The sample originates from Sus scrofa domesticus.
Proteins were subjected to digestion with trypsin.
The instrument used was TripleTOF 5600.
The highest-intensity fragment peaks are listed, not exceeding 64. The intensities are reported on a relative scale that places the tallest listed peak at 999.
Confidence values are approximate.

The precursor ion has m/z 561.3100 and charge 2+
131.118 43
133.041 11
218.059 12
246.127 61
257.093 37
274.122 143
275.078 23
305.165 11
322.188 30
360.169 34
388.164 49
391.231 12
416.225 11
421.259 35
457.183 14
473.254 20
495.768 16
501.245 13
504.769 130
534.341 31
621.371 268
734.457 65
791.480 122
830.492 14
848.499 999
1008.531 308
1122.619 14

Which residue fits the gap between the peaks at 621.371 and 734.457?
The gap amounts to 113.086; the matching residue is leucine or isoleucine (L/I) at residue mass 113.084.

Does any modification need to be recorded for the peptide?
Yes. On the peptide: carbamidomethylation on C2.

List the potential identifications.
IC(cam)GGISLVFR
Estimated probability: 0.99

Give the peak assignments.
218.059 = int(C(cam)G) | 246.127 = a2 | 274.122 = b2 | 305.165 = y2-NH3 | 322.188 = y2 | 360.169 = a4 | 388.164 = b4 | 421.259 = y3 | 473.254 = a5 | 495.768 = y9-H2O++ | 501.245 = b5 | 504.769 = y9++ | 534.341 = y4 | 621.371 = y5 | 734.457 = y6 | 791.480 = y7 | 830.492 = y8-H2O | 848.499 = y8 | 1008.531 = y9

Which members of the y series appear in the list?
y2, y3, y4, y5, y6, y7, y8 and y9.